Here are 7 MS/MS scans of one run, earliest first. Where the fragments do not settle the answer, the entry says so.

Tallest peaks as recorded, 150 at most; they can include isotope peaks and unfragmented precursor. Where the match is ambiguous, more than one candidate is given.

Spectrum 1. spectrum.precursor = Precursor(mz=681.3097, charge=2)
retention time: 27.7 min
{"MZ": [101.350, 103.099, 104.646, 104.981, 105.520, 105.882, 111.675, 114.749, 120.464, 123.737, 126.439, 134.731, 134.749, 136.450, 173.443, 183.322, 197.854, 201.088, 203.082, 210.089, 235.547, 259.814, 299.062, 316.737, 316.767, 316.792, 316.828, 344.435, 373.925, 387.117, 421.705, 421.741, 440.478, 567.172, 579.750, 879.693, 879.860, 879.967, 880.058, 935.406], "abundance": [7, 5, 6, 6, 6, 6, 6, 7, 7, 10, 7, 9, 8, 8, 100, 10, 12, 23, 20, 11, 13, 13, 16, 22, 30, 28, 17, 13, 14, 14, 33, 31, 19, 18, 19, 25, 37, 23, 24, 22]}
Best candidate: no peptide assigned
Measured neutral mass: 1360.605 Da

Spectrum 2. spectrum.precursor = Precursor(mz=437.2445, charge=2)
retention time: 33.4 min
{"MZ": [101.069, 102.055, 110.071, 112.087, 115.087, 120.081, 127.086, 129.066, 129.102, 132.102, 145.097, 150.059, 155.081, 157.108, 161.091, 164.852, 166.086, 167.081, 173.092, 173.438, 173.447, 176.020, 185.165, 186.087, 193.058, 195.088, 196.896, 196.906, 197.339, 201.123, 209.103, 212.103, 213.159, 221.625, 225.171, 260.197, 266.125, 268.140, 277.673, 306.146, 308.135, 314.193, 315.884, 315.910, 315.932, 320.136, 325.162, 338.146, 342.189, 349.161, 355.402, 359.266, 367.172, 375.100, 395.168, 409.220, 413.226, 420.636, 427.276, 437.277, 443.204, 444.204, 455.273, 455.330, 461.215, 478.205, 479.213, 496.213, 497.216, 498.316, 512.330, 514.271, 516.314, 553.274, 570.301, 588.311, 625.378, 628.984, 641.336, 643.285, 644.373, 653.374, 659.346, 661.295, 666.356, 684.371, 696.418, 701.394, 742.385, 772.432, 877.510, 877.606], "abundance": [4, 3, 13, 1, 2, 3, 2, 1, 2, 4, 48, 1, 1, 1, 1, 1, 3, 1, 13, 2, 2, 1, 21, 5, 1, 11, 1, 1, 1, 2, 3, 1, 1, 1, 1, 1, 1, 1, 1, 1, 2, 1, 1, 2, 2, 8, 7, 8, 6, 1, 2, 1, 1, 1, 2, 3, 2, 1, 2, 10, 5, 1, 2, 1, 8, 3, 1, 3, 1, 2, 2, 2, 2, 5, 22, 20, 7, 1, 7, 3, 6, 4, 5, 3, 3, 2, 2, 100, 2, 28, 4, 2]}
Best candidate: TAGQRIDL
Estimated probability: 0.95
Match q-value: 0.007
Measured neutral mass: 872.474 Da
Peak assignments:
112.087 immonium R-NH3
129.066 int AG
132.102 y1
145.097 a2
155.081 b2-H2O
173.092 b2
186.087 int GQ
212.103 b3-H2O
342.189 int GQR
413.226 int AGQR
455.273 int GQRI
514.271 b5
516.314 y4
644.373 y5
684.371 y6-NH3
701.394 y6
742.385 b7
772.432 y7

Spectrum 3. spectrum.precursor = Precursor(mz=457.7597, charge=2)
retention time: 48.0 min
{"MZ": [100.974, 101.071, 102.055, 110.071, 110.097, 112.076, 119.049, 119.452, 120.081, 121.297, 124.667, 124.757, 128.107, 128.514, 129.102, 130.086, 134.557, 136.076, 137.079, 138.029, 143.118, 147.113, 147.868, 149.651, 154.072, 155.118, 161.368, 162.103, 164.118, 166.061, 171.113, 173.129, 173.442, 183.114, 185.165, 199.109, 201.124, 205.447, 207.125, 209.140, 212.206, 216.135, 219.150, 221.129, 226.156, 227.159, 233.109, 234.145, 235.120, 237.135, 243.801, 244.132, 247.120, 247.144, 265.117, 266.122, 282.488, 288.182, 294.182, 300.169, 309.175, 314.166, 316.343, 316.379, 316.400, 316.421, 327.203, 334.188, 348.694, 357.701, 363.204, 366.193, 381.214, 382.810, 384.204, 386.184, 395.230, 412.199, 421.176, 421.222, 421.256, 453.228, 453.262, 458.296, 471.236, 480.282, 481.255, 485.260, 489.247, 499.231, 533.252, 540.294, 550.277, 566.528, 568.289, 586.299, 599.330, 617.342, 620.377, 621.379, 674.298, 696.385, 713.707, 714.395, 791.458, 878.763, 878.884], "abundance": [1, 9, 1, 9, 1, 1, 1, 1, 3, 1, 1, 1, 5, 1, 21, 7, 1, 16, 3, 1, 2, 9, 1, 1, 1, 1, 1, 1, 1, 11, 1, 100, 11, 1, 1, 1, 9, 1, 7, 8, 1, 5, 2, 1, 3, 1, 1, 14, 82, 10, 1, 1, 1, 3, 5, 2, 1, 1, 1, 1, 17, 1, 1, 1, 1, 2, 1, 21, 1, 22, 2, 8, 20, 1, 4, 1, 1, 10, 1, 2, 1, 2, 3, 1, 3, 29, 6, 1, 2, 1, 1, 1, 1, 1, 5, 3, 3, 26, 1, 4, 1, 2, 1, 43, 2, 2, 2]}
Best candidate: TVPHVFSK
Estimated probability: 0.98
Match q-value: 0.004
Measured neutral mass: 913.505 Da
Peak assignments:
110.071 immonium H
120.081 immonium F
129.102 y1-H2O
130.086 y1-NH3
147.113 y1
173.129 a2
183.114 b2-H2O
201.124 b2
207.125 int PH-CO
209.140 int HV-CO
216.135 y2-H2O
219.150 int VF-CO
234.145 y2
235.120 int PH
237.135 int HV
247.144 int VF
300.169 y5-H2O++
309.175 y5++
334.188 int VPH
348.694 y6-H2O++
357.701 y6++
363.204 y3-H2O
381.214 y3
384.204 int HVF
471.236 int HVFS
480.282 y4
481.255 int PHVF
568.289 int PHVFS
599.330 y5-H2O
617.342 y5
696.385 y6-H2O
714.395 y6

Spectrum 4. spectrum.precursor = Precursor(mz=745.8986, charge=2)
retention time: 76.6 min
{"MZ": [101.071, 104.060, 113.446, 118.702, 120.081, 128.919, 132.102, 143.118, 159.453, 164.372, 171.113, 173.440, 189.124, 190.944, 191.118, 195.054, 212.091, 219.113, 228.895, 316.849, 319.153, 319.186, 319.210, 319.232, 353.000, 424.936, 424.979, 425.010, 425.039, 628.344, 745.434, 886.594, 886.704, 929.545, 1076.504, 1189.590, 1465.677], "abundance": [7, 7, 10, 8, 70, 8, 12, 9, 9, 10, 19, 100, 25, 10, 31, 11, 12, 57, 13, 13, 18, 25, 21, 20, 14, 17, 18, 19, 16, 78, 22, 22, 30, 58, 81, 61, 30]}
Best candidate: FAEDVGSNKGAIIGL
Estimated probability: 0.90
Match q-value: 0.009
Measured neutral mass: 1489.783 Da
Peak assignments:
120.081 immonium F
132.102 y1
171.113 y2-H2O
189.124 y2
191.118 a2
219.113 b2
929.545 y10
1076.504 b11
1189.590 b12

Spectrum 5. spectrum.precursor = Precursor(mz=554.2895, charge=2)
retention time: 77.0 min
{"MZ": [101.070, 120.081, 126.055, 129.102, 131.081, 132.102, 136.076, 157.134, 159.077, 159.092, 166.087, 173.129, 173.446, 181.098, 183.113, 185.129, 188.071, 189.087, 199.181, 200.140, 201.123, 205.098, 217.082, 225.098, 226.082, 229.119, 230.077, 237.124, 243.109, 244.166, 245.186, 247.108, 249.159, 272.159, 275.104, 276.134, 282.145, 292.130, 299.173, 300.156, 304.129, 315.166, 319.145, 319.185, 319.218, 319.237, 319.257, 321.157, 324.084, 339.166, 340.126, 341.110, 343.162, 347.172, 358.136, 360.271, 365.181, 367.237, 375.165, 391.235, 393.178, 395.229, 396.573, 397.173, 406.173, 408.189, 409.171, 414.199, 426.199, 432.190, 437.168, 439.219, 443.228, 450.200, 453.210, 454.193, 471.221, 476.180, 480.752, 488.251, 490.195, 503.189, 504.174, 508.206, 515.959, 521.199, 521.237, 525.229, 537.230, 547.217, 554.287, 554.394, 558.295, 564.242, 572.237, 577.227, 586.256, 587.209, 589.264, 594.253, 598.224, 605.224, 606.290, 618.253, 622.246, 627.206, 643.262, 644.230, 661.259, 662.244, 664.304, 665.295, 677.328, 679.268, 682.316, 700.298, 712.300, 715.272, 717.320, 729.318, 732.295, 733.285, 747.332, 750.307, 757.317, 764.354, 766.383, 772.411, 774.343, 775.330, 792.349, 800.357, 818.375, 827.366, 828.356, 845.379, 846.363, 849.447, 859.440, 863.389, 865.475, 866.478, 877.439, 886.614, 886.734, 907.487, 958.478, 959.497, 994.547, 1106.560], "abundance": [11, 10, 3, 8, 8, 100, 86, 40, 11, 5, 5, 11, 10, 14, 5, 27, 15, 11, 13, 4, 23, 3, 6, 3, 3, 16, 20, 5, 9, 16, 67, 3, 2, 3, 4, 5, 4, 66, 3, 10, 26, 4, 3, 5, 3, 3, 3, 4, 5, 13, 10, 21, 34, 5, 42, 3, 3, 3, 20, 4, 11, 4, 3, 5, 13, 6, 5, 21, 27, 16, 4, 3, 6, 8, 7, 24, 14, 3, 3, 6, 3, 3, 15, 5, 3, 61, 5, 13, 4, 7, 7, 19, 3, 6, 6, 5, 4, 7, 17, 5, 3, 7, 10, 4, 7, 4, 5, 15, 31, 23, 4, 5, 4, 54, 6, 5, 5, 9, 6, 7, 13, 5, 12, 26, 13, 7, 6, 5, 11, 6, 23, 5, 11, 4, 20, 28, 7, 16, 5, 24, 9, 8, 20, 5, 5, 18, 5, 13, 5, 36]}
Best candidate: GTYQNDIALI
Estimated probability: 0.99
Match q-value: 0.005
Measured neutral mass: 1106.564 Da
Peak assignments:
101.070 immonium Q
131.081 a2
132.102 y1
136.076 immonium Y
159.077 b2
245.186 y2
300.156 int DIA
304.129 b3-H2O
343.162 int NDI
358.136 int QND
375.165 int TYQ-H2O
393.178 int TYQ
406.173 int YQN
414.199 int NDIA
432.190 b4-H2O
450.200 b4
471.221 int QNDI
521.199 int YQND
547.217 b5-NH3
554.287 p++
564.242 b5
661.259 b6-H2O
662.244 b6-NH3
679.268 b6
764.354 a7
774.343 b7-H2O
775.330 b7-NH3
792.349 b7
845.379 b8-H2O
846.363 b8-NH3
863.389 b8

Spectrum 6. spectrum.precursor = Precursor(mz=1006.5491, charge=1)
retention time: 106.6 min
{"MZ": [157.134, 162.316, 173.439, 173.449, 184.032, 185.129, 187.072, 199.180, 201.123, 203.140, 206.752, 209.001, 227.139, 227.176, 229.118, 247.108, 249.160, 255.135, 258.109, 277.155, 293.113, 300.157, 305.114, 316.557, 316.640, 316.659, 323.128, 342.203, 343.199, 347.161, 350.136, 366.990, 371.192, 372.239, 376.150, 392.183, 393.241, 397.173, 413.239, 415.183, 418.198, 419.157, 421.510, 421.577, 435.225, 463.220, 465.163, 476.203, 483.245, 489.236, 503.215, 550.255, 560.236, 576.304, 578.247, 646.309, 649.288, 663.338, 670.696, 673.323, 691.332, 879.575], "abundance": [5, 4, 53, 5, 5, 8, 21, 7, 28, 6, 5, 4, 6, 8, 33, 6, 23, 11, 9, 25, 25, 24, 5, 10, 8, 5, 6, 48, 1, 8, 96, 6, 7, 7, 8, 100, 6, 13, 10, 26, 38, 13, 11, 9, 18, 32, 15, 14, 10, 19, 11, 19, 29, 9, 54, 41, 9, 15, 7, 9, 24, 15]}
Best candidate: GEYLDILAI
Estimated probability: 0.95
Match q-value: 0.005
Measured neutral mass: 1005.542 Da
Peak assignments:
185.129 y2-H2O
187.072 b2
203.140 y2
342.203 int LDI
350.136 b3
392.183 int YLD
413.239 int DILA
435.225 a4
463.220 b4
550.255 a5
560.236 b5-H2O
578.247 b5
663.338 a6
673.323 b6-H2O
691.332 b6

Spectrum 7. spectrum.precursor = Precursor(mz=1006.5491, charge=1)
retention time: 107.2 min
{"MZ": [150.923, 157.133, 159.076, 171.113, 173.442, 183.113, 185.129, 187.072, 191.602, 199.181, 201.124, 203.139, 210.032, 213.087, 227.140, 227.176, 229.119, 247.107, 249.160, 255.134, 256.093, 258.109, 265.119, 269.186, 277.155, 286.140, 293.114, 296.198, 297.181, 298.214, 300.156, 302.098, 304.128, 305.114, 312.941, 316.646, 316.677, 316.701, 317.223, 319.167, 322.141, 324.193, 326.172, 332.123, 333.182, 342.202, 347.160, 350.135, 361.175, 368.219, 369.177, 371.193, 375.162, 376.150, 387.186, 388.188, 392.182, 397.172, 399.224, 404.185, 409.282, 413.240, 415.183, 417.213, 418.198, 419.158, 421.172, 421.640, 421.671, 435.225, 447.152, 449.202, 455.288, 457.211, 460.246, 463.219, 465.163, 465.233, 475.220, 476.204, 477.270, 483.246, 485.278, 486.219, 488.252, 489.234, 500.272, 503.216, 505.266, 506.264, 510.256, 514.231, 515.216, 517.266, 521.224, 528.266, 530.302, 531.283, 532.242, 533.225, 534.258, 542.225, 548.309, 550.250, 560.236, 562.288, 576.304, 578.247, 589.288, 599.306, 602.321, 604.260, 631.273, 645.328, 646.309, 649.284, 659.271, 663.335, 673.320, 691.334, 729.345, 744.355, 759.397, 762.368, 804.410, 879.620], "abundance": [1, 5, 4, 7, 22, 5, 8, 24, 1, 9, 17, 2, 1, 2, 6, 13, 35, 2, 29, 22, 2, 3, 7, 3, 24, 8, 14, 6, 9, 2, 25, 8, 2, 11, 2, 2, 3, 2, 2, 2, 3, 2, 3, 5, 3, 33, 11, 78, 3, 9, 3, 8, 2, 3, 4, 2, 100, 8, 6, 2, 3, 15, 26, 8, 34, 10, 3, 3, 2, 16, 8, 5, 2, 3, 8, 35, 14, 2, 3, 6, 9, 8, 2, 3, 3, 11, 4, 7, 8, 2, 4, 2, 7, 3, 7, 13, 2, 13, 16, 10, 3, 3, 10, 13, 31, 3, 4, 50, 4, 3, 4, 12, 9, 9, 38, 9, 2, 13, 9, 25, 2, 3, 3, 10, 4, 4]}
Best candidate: GEYLDILAI
Estimated probability: 0.90
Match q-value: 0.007
Measured neutral mass: 1005.542 Da
Peak assignments:
159.076 a2
185.129 y2-H2O
187.072 b2
203.139 y2
298.214 y3-H2O
322.141 a3
342.202 int LDI
350.135 b3
392.182 int YLD
413.240 int DILA
435.225 a4
455.288 int LDIL
463.219 b4
505.266 int YLDI
521.224 int EYLD
550.250 a5
560.236 b5-H2O
578.247 b5
663.335 a6
673.320 b6-H2O
691.334 b6
804.410 b7

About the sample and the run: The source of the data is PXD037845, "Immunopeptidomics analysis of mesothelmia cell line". The sample under study is from Homo sapiens. No protease was used to prepare these peptides. For these measurements the instrument was Orbitrap Fusion.